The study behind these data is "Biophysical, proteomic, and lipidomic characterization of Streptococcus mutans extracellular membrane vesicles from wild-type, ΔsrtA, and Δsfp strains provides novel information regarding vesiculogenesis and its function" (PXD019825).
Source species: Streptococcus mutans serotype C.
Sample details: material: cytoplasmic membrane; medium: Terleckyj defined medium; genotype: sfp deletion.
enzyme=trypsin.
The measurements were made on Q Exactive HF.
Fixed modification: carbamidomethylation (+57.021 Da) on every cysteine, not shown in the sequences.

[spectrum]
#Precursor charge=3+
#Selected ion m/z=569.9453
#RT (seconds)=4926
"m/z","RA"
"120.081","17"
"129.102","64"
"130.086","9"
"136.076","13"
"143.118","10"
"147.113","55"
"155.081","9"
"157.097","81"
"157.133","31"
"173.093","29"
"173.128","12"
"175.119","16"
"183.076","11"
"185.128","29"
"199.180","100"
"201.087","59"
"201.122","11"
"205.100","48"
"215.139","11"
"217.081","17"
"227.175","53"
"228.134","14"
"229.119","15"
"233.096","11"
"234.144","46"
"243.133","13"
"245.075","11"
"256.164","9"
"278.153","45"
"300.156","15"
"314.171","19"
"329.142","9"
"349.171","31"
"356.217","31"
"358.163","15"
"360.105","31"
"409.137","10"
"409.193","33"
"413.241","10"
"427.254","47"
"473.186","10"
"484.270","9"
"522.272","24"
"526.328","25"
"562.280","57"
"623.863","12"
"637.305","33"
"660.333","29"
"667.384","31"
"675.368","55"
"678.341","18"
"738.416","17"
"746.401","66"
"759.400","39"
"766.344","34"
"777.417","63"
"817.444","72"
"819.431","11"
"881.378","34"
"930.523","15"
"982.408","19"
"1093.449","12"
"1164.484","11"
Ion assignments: 147.113 y1 +K, 278.153 y2 +M, 409.193 y3 +M, 205.100 y3++, 522.272 y4 +L, 637.305 y5 +D, 766.344 y6 +E, 881.378 y7 +D, 982.408 y8 +T, 227.175 b2 +LI, 356.217 b3 +E, 427.254 b4 +A, 526.328 b5 +V, 129.102 y1-H2O, 130.086 y1-NH3, 1093.449 y9-H2O, 1164.484 y10-H2O, 199.180 a2, 300.156 EAV internal, 314.171 IEA internal, 358.163 EDL internal, 360.105 DED internal, 413.241 IEAV internal, 473.186 DEDL internal
Peptide candidates:
  LIEAVAETDEDLMMK - 0.99
Elemental formula: C72H122N16O27S2
Precursor mass error: +2.0 ppm
Intensity explained: 43%
Bonds covered: 12 of 14
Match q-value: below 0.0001
Organism: Streptococcus mutans
Observed mass: 1706.814 Da
Probably mixed in: TKEFATVLAALNVDSK, charge 3, m/z 569.65; its peaks: 234.144 y2, 349.171 y3, 562.280 y5, 675.368 y6, 678.341 b6, 746.401 y7, 777.417 b7, 817.444 y8, 930.523 y9